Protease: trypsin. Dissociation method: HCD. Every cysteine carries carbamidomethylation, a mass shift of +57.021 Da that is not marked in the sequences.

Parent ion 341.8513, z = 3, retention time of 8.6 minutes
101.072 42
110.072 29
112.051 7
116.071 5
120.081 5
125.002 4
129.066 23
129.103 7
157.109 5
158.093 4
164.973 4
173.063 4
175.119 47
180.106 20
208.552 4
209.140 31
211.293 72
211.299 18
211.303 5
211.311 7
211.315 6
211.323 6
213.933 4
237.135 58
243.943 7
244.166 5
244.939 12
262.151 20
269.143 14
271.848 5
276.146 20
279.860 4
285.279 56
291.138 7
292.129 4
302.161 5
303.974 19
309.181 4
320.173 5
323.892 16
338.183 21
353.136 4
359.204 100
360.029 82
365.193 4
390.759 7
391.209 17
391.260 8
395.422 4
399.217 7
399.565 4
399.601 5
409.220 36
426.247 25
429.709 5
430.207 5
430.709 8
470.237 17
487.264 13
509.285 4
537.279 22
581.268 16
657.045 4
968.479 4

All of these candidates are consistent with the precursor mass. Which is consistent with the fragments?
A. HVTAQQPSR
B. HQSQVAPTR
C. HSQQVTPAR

Answer A: HVTAQQPSR.

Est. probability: 99%
Assigned peaks: 101.07 -> Q immonium; 110.07 -> H immonium; 157.11 -> y1-H2O+; 158.09 -> y1-NH3+; 175.12 -> y1+; 180.11 -> y3++; 209.14 -> a2+; 237.14 -> b2+; 262.15 -> y2+; 269.14 -> b5++; 320.17 -> b3-H2O+; 338.18 -> b3+; 359.20 -> y3+; 391.21 -> b4-H2O+; 409.22 -> b4+; 470.24 -> y4-NH3+; 487.26 -> y4+; 509.29 -> a5+; 537.28 -> b5+